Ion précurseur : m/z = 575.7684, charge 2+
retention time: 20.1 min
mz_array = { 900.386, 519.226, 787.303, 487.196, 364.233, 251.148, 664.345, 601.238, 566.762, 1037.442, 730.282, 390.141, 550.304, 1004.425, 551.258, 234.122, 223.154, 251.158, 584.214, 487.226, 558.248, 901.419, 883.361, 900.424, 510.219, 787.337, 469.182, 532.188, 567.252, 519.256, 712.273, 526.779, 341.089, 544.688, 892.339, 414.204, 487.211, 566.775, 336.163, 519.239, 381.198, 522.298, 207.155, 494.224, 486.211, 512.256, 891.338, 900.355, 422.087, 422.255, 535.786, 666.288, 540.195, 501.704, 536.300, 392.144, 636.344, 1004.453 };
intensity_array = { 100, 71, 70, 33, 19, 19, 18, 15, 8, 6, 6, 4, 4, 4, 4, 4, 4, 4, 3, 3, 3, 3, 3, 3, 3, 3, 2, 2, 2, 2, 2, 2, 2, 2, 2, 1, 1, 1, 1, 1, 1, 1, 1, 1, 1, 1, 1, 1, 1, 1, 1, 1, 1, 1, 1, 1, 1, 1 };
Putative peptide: IHIGENPY(ph)K (almost certain)
Mods: phosphorylation on Y8
Calculated monoisotopic mass: 1149.5220 Da
Precursor error: +0.2 ppm
Matched intensity: 87%
Bond coverage: 8 of 8
Protein: Zinc finger protein 629 (ZNF629, Q9UEG4)
Location: 590-598
Organism: Homo sapiens
Observed mass: 1149.522 Da
Stretches of unproven order: none
Interpreted peaks: 900.386 = y7; 519.226 = y8 2+; 787.303 = y6; 487.196 = y3; 364.233 = b3; 251.148 = b2; 664.345 = b6; 601.238 = y4; 566.762 = precursor-H2O 2+; 1037.442 = y8; 730.282 = y5; 390.141 = y2; 550.304 = b5; 1004.425 = b8; 223.154 = a2; 584.214 = y4-NH3; 883.361 = y7-NH3; 510.219 = y8-H2O 2+; 469.182 = y3-H2O; 567.252 = precursor-NH3 2+; 712.273 = y5-H2O; 526.779 = precursor-H3PO4 2+; 341.089 = int(PY(ph)); 381.198 = b7 2+; 636.344 = a6

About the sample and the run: The sample was obtained from Homo sapiens. Conditions of this sample: strain: HEK293T; material: cell lysate; extract: TiO2 phosphopeptide enrichment. For digestion, trypsin was used.